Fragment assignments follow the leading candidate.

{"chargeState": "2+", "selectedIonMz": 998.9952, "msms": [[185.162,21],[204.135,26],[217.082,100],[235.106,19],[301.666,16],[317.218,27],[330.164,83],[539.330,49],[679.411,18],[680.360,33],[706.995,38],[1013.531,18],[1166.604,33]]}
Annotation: y_2 at 204.135; b_2 at 217.082; y_3 at 317.218; b_3 at 330.164; y_6 at 680.360
Top hit: SELVVDSQMQSIFTDIGK (very likely)
Mods: none
Calculated mass: 1995.9823 Da
Error: -3.2 ppm
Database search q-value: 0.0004
From protein: Nuclear pore complex protein Nup160 (NUP160, Q12769)
Location: 175-192
Species: Homo sapiens
Precursor neutral mass: 1995.976 Da
Stretches of unproven order: S1-E2, V4-I12, F13-D15, G17-K18

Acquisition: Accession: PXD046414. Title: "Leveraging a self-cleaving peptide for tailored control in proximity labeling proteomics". The origin of the sample is Homo sapiens. Sample conditions: material: cells; extract: streptavidin pull-down of biotinylated proteins. Proteins were cut into peptides with trypsin. Acquisition instrument: Q Exactive HF. The peak lists were processed by MaxQuant, which moves fragments of known charge to their 1+ m/z.